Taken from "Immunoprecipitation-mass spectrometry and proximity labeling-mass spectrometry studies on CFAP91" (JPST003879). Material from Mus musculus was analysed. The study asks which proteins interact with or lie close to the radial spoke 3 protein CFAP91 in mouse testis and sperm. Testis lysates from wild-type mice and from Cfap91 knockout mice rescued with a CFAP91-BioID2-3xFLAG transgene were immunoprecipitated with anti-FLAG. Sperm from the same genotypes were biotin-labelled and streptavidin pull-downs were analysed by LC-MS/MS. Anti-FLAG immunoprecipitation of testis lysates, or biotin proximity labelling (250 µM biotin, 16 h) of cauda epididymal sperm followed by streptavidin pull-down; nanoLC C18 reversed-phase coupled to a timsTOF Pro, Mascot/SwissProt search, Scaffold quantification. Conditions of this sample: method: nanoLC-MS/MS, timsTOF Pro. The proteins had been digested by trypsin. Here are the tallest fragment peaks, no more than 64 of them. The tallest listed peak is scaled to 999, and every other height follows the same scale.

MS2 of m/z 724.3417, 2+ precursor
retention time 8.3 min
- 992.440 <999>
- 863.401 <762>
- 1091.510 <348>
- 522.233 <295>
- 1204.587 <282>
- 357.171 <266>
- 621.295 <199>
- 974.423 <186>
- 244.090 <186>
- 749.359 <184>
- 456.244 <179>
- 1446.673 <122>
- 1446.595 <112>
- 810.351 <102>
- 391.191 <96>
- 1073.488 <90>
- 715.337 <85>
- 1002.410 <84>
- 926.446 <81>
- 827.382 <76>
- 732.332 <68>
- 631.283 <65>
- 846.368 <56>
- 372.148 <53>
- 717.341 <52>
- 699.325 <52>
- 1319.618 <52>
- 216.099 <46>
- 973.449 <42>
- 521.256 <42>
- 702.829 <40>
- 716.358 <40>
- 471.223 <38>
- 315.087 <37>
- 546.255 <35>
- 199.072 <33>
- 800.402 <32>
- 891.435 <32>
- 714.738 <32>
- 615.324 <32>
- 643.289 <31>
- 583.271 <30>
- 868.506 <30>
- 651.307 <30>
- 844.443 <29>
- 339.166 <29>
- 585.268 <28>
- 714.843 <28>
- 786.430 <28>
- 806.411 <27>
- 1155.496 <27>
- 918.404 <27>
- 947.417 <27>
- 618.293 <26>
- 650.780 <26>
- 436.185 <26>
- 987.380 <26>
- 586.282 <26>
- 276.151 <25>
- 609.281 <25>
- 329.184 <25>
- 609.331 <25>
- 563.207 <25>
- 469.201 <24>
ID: (cam)-ADIVENQVMDTR
Match confidence: 85%
Molecular formula: C58H98N18O23S | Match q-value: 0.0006
Fragment ions: y3 = 391.19 | y4 = 522.23 | y5 = 621.30 | y6 = 749.36 | y7 = 863.40 | y8 = 992.44 | y9 = 1091.51 | y9++ = 546.26 | y10 = 1204.59 | y11 = 1319.62 | b2 = 244.09 | b3 = 357.17 | b4 = 456.24 | b6 = 699.33 | b7 = 827.38 | b8 = 926.45 | y6-NH3 = 732.33 | y7-NH3 = 846.37 | y8-H2O = 974.42 | y9-H2O = 1073.49 | y11-H2O++ = 651.31 | b3-H2O = 339.17 | b7-NH3 = 810.35 | b10-NH3 = 1155.50 | a2 = 216.10 | a3 = 329.18 | p-H2O++ = 715.34 | ENQ internal = 372.15